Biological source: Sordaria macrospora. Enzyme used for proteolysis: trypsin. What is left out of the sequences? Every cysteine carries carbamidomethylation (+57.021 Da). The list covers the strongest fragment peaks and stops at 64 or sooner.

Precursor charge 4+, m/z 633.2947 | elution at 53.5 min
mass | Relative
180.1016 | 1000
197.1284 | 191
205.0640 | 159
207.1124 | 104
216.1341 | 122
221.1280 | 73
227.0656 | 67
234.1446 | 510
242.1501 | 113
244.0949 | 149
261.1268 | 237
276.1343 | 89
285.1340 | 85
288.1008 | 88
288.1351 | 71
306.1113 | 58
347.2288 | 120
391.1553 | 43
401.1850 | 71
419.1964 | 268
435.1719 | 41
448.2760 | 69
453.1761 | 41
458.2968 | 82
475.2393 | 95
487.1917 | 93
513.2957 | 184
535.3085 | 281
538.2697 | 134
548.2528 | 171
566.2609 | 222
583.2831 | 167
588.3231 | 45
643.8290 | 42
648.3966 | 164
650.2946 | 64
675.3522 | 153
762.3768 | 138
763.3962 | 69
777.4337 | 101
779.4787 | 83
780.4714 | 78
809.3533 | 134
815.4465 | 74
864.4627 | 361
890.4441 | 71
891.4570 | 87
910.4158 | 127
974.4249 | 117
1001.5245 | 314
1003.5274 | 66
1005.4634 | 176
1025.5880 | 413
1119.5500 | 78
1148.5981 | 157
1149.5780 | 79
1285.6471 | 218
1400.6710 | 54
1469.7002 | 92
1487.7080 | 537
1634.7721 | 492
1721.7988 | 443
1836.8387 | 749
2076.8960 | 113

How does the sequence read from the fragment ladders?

For the precursor at m/z 633.2947 in charge state 4+, the neutral mass is 2529.150 Da.

With water plus a proton (19.018) as the starting point, the y ladder from the C-terminus reads:
y2 234.1446: +215.1268 = a gap, perhaps K + S
y3 347.2288: +113.0842 = L/I
y4 448.2760: +101.0472 = T
y5 535.3085: +87.0325 = S
y6 648.3966: +113.0881 = L/I
y7 777.4337: +129.0371 = E
y8 864.4627: +87.0290 = S
y9 1001.5245: +137.0618 = H
y10 1148.5981: +147.0736 = F
y11 1285.6471: +137.0490 = H
y12 1400.6710: +115.0239 = D
y13 1487.7080: +87.0370 = S
y14 1634.7721: +147.0641 = F
y15 1721.7988: +87.0267 = S
y16 1836.8387: +115.0399 = D
From the end of the y ladder to the whole peptide (MH+): 693.32 = unidentified residues

With a proton (1.007) as the starting point, the b ladder from the N-terminus reads:
b2 261.1268: +260.1195 = a gap, perhaps L/I + M(+15.99), or P + Y
b4 419.1964: +158.0696 = a gap, perhaps A + S, or G + T
b5 566.2609: +147.0645 = F
b7 809.3533: +243.0924 = a gap, perhaps D + Q, or E + N, or G + W

Across the two ladders, b 566.2609 to the complement of y 1836.8387: 128.06 = Q

The steps fix (260.1195 Da)(158.0696 Da)FQDSFSDHFHSELSTL(215.1268 Da), where a mass stands for residues that they leave open. Read L as L or I.

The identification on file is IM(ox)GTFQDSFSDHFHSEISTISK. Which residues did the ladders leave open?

IM(ox) accounts for the 260.1195 gap (calc. 260.119).
GT accounts for the 158.0696 gap (calc. 158.069).
SK accounts for the 215.1268 gap (calc. 215.127).
The peptide's calculated mass is 2529.148 Da.

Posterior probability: 0.99
Fragment annotation: 197.13 -> b2-64; 205.06 -> internal M(ox)G; 216.13 -> y2-18; 234.14 -> y2; 244.09 -> internal QD; 261.13 -> b2; 276.13 -> internal FQ; 285.13 -> internal HF; 288.10 -> internal M(ox)GT-18; 306.11 -> internal M(ox)GT; 347.23 -> y3; 401.19 -> b4-18; 419.20 -> b4; 448.28 -> y4; 453.18 -> internal M(ox)GTF; 487.19 -> internal FSDH; 535.31 -> y5; 538.27 -> a5; 548.25 -> b5-18; 566.26 -> b5; 648.40 -> y6; 777.43 -> y7; 809.35 -> b7; 864.46 -> y8; 910.42 -> y16-17(2+); 974.42 -> y17-17(2+); 1001.52 -> y9; 1148.60 -> y10; 1285.65 -> y11; 1400.67 -> y12; 1469.70 -> y13-18; 1487.71 -> y13; 1634.77 -> y14; 1721.80 -> y15; 1836.84 -> y16